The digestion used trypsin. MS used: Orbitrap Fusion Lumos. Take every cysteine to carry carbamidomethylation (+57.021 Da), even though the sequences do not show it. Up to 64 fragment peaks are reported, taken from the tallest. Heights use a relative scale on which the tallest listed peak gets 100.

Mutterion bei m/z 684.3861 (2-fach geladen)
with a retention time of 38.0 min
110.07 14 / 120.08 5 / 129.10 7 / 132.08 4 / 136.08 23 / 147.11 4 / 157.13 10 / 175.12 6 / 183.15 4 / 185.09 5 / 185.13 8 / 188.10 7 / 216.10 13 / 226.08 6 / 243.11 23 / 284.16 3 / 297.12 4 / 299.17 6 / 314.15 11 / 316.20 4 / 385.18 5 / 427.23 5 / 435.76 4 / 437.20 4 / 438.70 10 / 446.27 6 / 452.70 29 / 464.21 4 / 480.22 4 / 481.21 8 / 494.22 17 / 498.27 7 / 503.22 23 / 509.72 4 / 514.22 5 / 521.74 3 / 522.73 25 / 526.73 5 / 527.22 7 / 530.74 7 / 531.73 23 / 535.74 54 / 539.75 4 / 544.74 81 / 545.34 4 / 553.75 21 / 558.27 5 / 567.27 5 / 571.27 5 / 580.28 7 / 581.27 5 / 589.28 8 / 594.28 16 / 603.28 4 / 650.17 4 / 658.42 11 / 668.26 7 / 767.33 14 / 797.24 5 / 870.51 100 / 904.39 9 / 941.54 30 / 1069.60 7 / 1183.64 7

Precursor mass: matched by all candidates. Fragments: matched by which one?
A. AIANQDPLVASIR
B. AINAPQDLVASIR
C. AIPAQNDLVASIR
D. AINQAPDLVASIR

Answer: D

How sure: 99%
Fragment annotation: 157.13 -> a2; 175.12 -> y1; 185.13 -> b2; 299.17 -> b3; 314.15 -> int NQA; 427.23 -> b4; 435.76 -> y8²⁺; 446.27 -> y4; 498.27 -> b5; 545.34 -> y5; 658.42 -> y6; 870.51 -> y8; 941.54 -> y9; 1069.60 -> y10; 1183.64 -> y11